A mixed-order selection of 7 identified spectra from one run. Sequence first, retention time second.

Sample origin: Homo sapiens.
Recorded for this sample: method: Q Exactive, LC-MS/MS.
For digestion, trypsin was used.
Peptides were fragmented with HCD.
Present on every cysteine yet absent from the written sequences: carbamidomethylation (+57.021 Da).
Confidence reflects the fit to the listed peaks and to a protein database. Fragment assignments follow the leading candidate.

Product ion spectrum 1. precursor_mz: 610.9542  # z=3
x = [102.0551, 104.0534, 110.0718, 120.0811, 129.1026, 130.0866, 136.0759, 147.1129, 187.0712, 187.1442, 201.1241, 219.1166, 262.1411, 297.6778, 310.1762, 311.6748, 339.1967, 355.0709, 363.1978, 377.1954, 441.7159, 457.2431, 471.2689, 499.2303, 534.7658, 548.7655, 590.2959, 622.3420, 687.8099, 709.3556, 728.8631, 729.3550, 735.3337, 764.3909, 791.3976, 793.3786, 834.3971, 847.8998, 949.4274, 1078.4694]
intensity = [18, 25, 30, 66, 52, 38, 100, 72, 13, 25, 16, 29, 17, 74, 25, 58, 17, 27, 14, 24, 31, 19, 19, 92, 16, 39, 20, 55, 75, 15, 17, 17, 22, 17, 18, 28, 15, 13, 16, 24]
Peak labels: [(136.0759, "imm Y"), (499.2303, "b9²⁺"), (687.8099, "b12²⁺"), (147.1129, "y1"), (120.0811, "imm F"), (311.6748, "b6²⁺"), (622.3420, "b6"), (129.1026, "y1-H2O"), (548.7655, "b10²⁺"), (130.0866, "y1-NH3"), (441.7159, "b8²⁺"), (110.0718, "imm H"), (104.0534, "imm M"), (310.1762, "y2"), (377.1954, "b7²⁺"), (1078.4694, "y8"), (735.3337, "y5"), (457.2431, "y3"), (102.0551, "imm E"), (949.4274, "y7"), (834.3971, "y6")]
Likeliest peptide: GLRGTHMEN[Deamidated]VYDFYK - 0.99
tR = 112.5 min

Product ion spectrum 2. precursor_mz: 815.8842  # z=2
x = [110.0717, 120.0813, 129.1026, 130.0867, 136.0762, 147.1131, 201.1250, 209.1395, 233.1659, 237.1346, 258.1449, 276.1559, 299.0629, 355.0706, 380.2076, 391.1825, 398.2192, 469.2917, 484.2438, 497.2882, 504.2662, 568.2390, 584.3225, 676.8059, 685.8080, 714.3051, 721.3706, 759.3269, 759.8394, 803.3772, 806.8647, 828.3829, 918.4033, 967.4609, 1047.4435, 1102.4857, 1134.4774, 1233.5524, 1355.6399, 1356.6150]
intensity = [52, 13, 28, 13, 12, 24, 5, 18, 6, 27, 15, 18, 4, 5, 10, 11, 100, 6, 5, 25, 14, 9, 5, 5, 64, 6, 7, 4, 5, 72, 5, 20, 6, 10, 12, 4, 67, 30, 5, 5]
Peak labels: [(398.2192, "b3"), (803.3772, "y7"), (1134.4774, "y10"), (685.8080, "y12²⁺"), (110.0717, "imm H"), (1233.5524, "y11"), (129.1026, "y1-H2O"), (237.1346, "int HV"), (497.2882, "b4"), (147.1131, "y1"), (828.3829, "b7"), (276.1559, "y2"), (209.1395, "int HV-CO"), (258.1449, "y2-H2O"), (504.2662, "y4"), (130.0867, "y1-NH3"), (120.0813, "imm F"), (1047.4435, "y9"), (391.1825, "y3"), (380.2076, "b3-H2O"), (469.2917, "a4"), (233.1659, "a2"), (918.4033, "y8"), (676.8059, "y12-H2O²⁺"), (584.3225, "b5")]
Likeliest peptide: LFHVSEDPSDLN[Deamidated]EK - 0.99
tR = 101.2 min

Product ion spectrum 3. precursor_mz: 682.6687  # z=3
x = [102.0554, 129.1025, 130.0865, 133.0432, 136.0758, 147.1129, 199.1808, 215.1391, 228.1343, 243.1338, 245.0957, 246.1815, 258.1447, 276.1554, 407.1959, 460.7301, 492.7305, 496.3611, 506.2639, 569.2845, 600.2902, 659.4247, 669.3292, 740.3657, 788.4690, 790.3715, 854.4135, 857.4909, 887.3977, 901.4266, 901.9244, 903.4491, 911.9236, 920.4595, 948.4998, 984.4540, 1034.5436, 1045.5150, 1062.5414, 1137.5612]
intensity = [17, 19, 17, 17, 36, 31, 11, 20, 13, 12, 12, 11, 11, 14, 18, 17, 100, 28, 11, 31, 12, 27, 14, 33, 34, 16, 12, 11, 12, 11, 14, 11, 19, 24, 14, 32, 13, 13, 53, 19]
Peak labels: [(492.7305, "y8²⁺"), (1062.5414, "b8"), (136.0758, "imm Y"), (788.4690, "b6"), (740.3657, "y6"), (984.4540, "y8"), (147.1129, "y1"), (496.3611, "b4"), (659.4247, "b5"), (920.4595, "y8-CH4SO"), (129.1025, "y1-H2O"), (407.1959, "y3"), (460.7301, "y8-CH4SO²⁺"), (102.0554, "imm E"), (133.0432, "imm C(cam)"), (130.0865, "y1-NH3"), (948.4998, "b7"), (276.1554, "y2"), (669.3292, "y5"), (1045.5150, "b8-NH3"), (1034.5436, "a8"), (245.0957, "int PM[Oxidation]"), (887.3977, "y7"), (506.2639, "y4"), (258.1447, "y2-H2O")]
Likeliest peptide: LRLLYECNPM[Oxidation]AYVMEK - 0.99
tR = 139.3 min

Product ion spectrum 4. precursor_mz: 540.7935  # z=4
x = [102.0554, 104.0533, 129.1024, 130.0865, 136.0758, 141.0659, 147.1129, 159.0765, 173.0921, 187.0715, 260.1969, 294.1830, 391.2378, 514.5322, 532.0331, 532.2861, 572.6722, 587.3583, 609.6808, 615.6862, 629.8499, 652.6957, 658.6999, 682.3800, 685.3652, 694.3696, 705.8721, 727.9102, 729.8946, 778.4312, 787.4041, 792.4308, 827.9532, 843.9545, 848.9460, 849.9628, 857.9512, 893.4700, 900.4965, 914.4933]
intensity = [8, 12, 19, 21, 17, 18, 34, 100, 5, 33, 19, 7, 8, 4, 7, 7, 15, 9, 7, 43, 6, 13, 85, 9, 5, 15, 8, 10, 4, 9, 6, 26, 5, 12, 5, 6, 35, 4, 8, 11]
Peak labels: [(159.0765, "a2"), (658.6999, "y17³⁺"), (615.6862, "y16³⁺"), (147.1129, "y1"), (187.0715, "b2"), (130.0865, "y1-NH3"), (129.1024, "y1-H2O"), (260.1969, "y2"), (136.0758, "imm Y"), (572.6722, "y15³⁺"), (104.0533, "imm M"), (682.3800, "y18³⁺"), (587.3583, "y5"), (102.0554, "imm E"), (391.2378, "y3"), (705.8721, "b13²⁺"), (294.1830, "y5²⁺"), (629.8499, "y11-H2O²⁺"), (787.4041, "b14²⁺")]
Likeliest peptide: DAEEAVRIAREIGYPVMIK - 0.99
tR = 172.6 min

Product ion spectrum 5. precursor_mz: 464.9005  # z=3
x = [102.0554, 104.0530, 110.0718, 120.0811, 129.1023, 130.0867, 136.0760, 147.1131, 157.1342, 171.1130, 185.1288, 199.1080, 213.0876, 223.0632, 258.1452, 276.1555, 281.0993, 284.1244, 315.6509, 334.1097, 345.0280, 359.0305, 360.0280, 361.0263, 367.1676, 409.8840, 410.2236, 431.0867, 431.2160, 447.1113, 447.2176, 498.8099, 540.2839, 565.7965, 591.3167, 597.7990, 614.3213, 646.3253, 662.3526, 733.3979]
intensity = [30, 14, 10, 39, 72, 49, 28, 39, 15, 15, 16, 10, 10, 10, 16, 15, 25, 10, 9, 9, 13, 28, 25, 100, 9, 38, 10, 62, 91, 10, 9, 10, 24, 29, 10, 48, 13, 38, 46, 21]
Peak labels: [(431.2160, "y12³⁺"), (129.1023, "y1-H2O"), (130.0867, "y1-NH3"), (597.7990, "y11²⁺"), (662.3526, "y6"), (147.1131, "y1"), (646.3253, "y12²⁺"), (102.0554, "imm E"), (565.7965, "y11-CH4SO²⁺"), (540.2839, "y10²⁺"), (733.3979, "y7"), (258.1452, "y2-H2O"), (276.1555, "y2"), (171.1130, "a2"), (104.0530, "imm M"), (614.3213, "y12-CH4SO²⁺"), (284.1244, "int PDA"), (199.1080, "b2"), (591.3167, "y5"), (334.1097, "int DAM[Oxidation]"), (367.1676, "b4-H2O")]
Likeliest peptide: TPDAM[Oxidation]KAAMALEK - 0.99
tR = 75.9 min

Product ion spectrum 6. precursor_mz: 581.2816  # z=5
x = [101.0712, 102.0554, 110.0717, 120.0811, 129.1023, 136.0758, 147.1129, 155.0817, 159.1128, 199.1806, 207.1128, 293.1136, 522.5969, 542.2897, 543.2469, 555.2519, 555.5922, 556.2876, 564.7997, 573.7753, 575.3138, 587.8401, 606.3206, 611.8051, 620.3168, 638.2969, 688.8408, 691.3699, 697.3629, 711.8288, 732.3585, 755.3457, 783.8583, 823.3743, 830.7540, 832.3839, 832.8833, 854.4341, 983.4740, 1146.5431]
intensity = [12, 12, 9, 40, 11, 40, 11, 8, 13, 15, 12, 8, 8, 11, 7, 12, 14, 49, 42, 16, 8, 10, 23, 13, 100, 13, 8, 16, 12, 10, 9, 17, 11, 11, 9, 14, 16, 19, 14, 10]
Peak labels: [(620.3168, "b10²⁺"), (556.2876, "b9²⁺"), (136.0758, "imm Y"), (120.0811, "imm F"), (854.4341, "y6"), (755.3457, "y11²⁺"), (691.3699, "y5"), (832.8833, "y13²⁺ 13C"), (573.7753, "y8²⁺"), (983.4740, "y7"), (832.3839, "y13²⁺"), (611.8051, "b10-NH3²⁺"), (638.2969, "y9²⁺"), (102.0554, "a1"), (101.0712, "imm Q"), (555.2519, "y13³⁺"), (147.1129, "y1"), (129.1023, "y1-H2O"), (823.3743, "y13-H2O²⁺"), (783.8583, "y12²⁺"), (711.8288, "y10²⁺"), (1146.5431, "y8"), (732.3585, "b13-NH3²⁺"), (688.8408, "b12-NH3²⁺"), (155.0817, "int PG"), (293.1136, "int EY"), (543.2469, "b4")]
Likeliest peptide: EREQPPRFAQPGSFEYEYAMRWK - 0.99
tR = 136.8 min

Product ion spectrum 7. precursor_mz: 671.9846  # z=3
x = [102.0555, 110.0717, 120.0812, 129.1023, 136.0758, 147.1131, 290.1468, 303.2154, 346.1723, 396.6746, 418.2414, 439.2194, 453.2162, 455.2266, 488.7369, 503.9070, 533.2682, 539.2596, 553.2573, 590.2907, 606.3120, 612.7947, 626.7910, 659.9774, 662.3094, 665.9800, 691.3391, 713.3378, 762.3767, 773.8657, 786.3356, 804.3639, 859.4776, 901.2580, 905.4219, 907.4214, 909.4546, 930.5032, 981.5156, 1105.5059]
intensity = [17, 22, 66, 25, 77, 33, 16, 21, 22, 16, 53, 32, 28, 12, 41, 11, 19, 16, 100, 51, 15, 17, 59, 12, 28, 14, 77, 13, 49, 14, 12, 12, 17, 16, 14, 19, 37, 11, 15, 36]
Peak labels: [(553.2573, "b9²⁺"), (136.0758, "imm Y"), (691.3391, "y6"), (120.0812, "imm F"), (626.7910, "b10²⁺"), (418.2414, "y3"), (590.2907, "y5"), (762.3767, "y7"), (488.7369, "b8²⁺"), (1105.5059, "b9"), (147.1131, "y1"), (453.2162, "b7²⁺"), (662.3094, "b11²⁺"), (129.1023, "y1-H2O"), (346.1723, "y6²⁺"), (110.0717, "imm H"), (303.2154, "y2"), (533.2682, "y4"), (102.0555, "imm E"), (396.6746, "b6²⁺"), (665.9800, "parent-H2O³⁺"), (905.4219, "b7"), (455.2266, "y8²⁺")]
Likeliest peptide: GDYHRYLAEFATGN[Deamidated]DRK - 0.99
tR = 104.7 min